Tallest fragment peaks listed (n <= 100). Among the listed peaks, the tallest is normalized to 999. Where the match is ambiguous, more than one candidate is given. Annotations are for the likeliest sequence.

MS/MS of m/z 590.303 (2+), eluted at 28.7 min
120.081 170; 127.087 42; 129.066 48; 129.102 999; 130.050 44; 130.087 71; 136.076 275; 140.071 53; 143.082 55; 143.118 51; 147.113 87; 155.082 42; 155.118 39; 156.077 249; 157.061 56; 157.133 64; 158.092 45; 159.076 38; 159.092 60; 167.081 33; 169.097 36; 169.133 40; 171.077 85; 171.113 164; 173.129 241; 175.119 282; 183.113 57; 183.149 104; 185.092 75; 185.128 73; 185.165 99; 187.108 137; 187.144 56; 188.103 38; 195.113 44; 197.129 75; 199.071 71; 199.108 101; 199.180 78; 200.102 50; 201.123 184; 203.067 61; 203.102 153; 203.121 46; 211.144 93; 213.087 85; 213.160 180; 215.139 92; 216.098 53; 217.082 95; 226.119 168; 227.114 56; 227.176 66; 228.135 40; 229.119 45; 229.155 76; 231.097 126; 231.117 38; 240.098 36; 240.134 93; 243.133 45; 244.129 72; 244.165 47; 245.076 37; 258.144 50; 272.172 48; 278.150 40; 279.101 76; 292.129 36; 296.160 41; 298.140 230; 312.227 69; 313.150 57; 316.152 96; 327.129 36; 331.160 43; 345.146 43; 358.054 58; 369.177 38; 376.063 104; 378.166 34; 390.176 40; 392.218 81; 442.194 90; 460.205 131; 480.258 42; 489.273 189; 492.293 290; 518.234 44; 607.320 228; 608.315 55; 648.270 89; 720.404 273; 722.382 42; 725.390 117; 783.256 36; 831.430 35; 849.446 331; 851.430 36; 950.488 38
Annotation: 120.081 -> immonium F, 158.092 -> y1-NH3, 175.119 -> y1, 203.067 -> b2, 313.150 -> b3-H2O, 331.160 -> b3, 442.194 -> b4-H2O, 460.205 -> b4, 489.273 -> y8++, 492.293 -> y4, 607.320 -> y5, 720.404 -> y6, 831.430 -> y7-H2O, 849.446 -> y7
Proposed sequence: SDKEIDAFVR [almost certain]
Modifications: none | Formula: C51H82N14O18 | Calculated mass: 1178.5932 Da | Intensity explained: 23% | Bond coverage: 6 of 9 | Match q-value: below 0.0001 | Protein match: Choline dehydrogenase, mitochondrial (Chdh, Q8BJ64) | Taxon: Mus musculus | Stretches of unproven order: S1-D2, A7-V9

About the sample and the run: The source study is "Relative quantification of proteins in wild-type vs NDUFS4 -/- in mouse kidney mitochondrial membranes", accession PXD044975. Sample origin: Mus musculus. Conditions of this sample: material: kidney mitochondrial membranes; genotype: Ndufs4 knockout (-/-); health: Leigh syndrome model; time: age 4-5 weeks. The proteins had been digested by trypsin. Peptides were fragmented with HCD and the spectra were recorded on Q Exactive HF.